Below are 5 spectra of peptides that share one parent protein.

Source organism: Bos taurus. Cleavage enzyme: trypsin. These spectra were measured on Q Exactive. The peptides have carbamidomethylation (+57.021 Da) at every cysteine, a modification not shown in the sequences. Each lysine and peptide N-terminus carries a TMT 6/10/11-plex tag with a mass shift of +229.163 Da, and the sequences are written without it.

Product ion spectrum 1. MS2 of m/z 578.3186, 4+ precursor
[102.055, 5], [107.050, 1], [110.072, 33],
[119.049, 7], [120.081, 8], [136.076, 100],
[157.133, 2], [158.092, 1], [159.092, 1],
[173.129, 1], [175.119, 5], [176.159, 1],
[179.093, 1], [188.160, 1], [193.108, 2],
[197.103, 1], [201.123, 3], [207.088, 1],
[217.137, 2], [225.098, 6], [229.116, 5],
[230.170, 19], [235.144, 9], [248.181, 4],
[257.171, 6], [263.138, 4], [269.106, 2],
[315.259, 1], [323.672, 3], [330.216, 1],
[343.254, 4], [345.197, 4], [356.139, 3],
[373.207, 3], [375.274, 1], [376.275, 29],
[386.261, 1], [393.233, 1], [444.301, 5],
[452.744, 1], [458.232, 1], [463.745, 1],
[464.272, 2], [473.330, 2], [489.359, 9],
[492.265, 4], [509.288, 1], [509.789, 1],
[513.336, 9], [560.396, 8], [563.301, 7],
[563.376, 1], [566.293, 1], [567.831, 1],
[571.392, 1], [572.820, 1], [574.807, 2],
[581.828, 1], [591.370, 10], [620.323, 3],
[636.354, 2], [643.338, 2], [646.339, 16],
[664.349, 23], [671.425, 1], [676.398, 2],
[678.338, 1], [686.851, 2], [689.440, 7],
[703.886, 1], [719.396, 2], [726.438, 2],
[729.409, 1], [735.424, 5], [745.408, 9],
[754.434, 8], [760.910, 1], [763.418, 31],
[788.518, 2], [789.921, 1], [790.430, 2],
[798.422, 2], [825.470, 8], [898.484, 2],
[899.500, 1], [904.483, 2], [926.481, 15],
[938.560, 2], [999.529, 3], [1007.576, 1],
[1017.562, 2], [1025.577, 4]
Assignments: y1 +K at 376.275; y2 +H at 513.336; y2^2 at 257.171; y3 +Y at 676.398; y5 +NN at 904.483; y5^2 at 452.744; y6 +I at 1017.562; y6^2 at 509.288; y7^2 +M at 574.807; y8^2 +H at 643.338; y9^2 +S at 686.851; y9^3 at 458.232; b1 +L at 343.254; b2 +T at 444.301; b3 +F at 591.370; b4 +Y at 754.434; b5 +A at 825.470; b6 +L at 938.560; b7 +S at 1025.577; b8^2 +H at 581.828; b10^2 +MI at 703.886; b11^2 +N at 760.910; y7-NH3^2 at 566.293; y9-NH3^2 at 678.338; b7-H2O at 1007.576; b8-H2O^2 at 572.820; a1 at 315.259; a3 at 563.376; a4 at 726.438; internal LS-CO at 173.129; internal SH-CO at 197.103; internal LS at 201.123; internal SH-H2O at 207.088; internal SH at 225.098; internal HM at 269.106; internal SHM at 356.139; imm. H at 110.072; imm. F at 120.081; imm. Y at 136.076; whole tag at 230.170; y6^2 13C at 509.789
Best match: LTFYALSHMINNYHK
Conf.: 0.99
Lower-ranked matches: -

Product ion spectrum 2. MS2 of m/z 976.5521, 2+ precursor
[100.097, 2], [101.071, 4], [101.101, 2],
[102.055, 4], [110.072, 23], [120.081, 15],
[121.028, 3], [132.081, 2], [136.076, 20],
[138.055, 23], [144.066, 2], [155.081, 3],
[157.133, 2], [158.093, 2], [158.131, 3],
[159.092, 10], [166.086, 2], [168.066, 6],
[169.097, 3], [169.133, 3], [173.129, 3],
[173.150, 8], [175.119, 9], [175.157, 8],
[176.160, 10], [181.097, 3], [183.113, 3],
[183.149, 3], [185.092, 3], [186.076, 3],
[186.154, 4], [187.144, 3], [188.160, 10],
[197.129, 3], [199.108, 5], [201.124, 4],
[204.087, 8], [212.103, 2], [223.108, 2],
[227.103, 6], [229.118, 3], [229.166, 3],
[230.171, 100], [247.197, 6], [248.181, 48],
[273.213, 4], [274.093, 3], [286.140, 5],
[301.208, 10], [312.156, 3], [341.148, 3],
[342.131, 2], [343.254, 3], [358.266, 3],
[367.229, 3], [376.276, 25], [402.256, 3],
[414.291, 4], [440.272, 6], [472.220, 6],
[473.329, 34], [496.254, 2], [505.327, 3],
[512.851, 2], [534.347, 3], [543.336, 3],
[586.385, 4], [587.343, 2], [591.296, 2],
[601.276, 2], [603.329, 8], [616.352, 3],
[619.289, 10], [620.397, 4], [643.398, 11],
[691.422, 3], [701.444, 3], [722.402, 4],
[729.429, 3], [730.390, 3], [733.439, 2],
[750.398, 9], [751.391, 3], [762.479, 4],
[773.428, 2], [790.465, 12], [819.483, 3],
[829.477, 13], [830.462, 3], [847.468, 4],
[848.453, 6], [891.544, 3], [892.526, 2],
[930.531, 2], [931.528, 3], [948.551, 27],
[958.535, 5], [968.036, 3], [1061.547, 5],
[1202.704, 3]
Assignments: y1 +K at 376.276; y2 +P at 473.329; y3 +F at 620.397; y6 +LSA at 891.544; y9 +PVD at 1202.704; b1 +A at 301.208; b2 +T at 402.256; b4 +SN at 603.329; b5 +F at 750.398; b8 +PVD at 1061.547; y1-H2O at 358.266; a1 at 273.213; a5 at 722.402; p-NH3^2 at 968.036; imm. F at 120.081; whole tag at 230.171
Best match: ATSNFPVDLSAFPK
Conf.: 0.99
Lower-ranked matches: -

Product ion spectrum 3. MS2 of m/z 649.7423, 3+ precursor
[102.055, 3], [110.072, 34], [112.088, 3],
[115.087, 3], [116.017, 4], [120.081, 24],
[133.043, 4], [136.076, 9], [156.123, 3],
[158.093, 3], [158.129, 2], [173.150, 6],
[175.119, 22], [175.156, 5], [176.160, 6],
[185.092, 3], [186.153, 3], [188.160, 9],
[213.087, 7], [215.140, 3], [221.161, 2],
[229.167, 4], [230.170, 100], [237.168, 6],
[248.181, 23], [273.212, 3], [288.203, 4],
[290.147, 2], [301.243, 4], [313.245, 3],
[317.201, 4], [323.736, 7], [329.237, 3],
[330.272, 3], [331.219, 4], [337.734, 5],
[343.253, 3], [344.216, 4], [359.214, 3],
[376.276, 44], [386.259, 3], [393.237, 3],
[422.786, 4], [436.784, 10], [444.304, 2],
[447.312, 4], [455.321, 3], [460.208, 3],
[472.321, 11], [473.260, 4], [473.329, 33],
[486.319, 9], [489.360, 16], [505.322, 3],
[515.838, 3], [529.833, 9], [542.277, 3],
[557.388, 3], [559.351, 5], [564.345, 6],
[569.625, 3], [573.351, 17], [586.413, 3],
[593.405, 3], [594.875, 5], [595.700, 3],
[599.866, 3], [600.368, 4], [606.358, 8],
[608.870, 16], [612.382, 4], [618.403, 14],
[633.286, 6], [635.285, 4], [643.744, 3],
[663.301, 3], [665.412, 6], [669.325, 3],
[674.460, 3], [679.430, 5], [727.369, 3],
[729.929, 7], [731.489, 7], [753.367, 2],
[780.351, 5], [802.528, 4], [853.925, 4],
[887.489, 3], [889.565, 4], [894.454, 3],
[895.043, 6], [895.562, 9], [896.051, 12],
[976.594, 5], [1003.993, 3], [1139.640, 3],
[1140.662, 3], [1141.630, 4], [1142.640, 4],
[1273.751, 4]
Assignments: y1 +K at 376.276; y2 +L at 489.360; y3 +E at 618.403; y4 +I at 731.489; y5 +A at 802.528; y6 +S at 889.565; y7 +S at 976.594; y10 +PTV at 1273.751; b1 +S at 317.201; b2 +K at 674.460; b2^2 at 337.734; b3^2 +P at 386.259; b4^2 +T at 436.784; b5^2 +V at 486.319; b6^2 +S at 529.833; b7^2 +S at 573.351; b8^2 +A at 608.870; b9^2 +I at 665.412; b10^2 +E at 729.929; b7-H2O^2 at 564.345; b8-H2O^2 at 599.866; p-H2O^3 at 643.744; imm. E at 102.055; whole tag at 230.170; b8-H2O^2 13C at 600.368
Best match: SKPTVSSAIELK
Conf.: 0.99
Lower-ranked matches: -

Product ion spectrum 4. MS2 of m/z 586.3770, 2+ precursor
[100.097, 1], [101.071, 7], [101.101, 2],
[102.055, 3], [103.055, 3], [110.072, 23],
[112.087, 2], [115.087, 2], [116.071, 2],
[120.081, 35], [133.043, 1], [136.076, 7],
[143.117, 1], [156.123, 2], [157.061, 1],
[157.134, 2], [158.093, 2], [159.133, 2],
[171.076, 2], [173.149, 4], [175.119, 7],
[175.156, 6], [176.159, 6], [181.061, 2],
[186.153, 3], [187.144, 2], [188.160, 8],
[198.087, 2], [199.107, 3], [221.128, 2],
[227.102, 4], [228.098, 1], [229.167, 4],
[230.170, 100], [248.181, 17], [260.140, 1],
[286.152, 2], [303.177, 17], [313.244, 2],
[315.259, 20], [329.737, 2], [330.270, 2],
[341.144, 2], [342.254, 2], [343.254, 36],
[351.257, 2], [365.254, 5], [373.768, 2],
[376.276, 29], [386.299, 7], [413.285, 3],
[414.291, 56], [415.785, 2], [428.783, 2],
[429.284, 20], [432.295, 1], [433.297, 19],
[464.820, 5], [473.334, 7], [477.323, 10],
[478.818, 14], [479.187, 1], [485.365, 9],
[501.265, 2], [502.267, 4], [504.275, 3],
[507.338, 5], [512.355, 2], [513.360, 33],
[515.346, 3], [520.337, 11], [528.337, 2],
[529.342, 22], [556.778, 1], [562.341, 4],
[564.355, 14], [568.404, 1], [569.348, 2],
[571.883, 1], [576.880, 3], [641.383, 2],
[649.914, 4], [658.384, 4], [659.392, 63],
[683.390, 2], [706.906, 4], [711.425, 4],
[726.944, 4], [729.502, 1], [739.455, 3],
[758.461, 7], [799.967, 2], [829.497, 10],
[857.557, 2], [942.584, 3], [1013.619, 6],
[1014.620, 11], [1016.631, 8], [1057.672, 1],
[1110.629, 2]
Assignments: y1 +K at 376.276; y2 +G at 433.297; y3 +E at 562.341; y4 +P at 659.392; y5 +V at 758.461; y6 +A at 829.497; b1 +L at 343.254; b2 +A at 414.291; b3 +V at 513.360; b5 +PE at 739.455; y4-H2O at 641.383; a1 at 315.259; a2 at 386.299; a3 at 485.365; imm. E at 102.055; whole tag at 230.170
Best match: LAVPEGK
Conf.: 0.99
Lower-ranked matches: -
Likely co-fragmented peptide: KAAQVTIQSSGTFSTK, charge 4, m/z 586.10; its peaks: y2 at 477.323; y3 at 564.355; y4 at 711.425; b3 at 729.502; b4 at 857.557; b6 at 1057.672

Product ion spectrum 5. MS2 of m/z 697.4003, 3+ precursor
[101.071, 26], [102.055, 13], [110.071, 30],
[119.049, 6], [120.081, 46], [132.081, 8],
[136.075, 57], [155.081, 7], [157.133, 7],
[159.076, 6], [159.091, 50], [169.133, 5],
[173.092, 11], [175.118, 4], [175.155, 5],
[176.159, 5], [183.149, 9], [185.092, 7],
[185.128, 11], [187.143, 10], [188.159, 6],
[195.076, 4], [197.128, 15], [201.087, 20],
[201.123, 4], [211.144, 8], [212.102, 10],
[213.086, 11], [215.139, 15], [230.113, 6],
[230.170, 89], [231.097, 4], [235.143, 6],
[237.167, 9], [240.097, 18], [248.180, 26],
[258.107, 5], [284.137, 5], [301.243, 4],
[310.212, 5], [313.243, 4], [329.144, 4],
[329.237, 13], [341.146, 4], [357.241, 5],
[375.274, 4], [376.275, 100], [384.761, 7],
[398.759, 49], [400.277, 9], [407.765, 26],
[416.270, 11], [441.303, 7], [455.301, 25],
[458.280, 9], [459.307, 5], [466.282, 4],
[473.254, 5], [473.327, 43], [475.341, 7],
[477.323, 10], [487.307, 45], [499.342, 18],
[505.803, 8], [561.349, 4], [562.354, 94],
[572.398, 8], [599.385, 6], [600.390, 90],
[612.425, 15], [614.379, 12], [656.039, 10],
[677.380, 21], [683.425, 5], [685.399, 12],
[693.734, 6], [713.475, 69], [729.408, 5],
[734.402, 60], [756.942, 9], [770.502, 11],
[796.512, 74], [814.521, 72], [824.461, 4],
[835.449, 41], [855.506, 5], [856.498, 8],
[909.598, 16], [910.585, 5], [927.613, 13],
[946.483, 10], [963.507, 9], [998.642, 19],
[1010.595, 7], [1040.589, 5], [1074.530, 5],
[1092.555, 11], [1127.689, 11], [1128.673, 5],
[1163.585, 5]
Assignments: y1 +K at 376.275; y2 +W at 562.354; y3 +D at 677.380; y4 +G at 734.402; y5 +T at 835.449; y6 +Q at 963.507; y7 +E at 1092.555; y8 +A at 1163.585; b1 +V at 329.237; b2 +S at 416.270; b3 +A at 487.307; b4 +L at 600.390; b5 +L at 713.475; b6 +T at 814.521; b7 +L at 927.613; b8 +A at 998.642; b9 +E at 1127.689; y6-NH3 at 946.483; y6-H2O^2 at 473.254; y7-H2O at 1074.530; b6-H2O at 796.512; b7-H2O at 909.598; a1 at 301.243; a3 at 459.307; a4 at 572.398; internal AL-CO at 157.133; internal SA at 159.076; internal AE-CO at 173.092; internal AL at 185.128; internal LT-CO at 187.143; internal LT-H2O at 197.128; internal AE at 201.087; internal QT-H2O at 212.102; internal LT at 215.139; internal QT at 230.113; internal EQ-H2O at 240.097; internal EQ at 258.107; internal AEQ at 329.144; internal LLTL at 441.303; imm. Q at 101.071; imm. E at 102.055; imm. W at 159.091; whole tag at 230.170
Best match: VSALLTLAEQTGDWK
Conf.: 0.99
Lower-ranked matches: -

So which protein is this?
Apolipoprotein B (APOB, E1BNR0).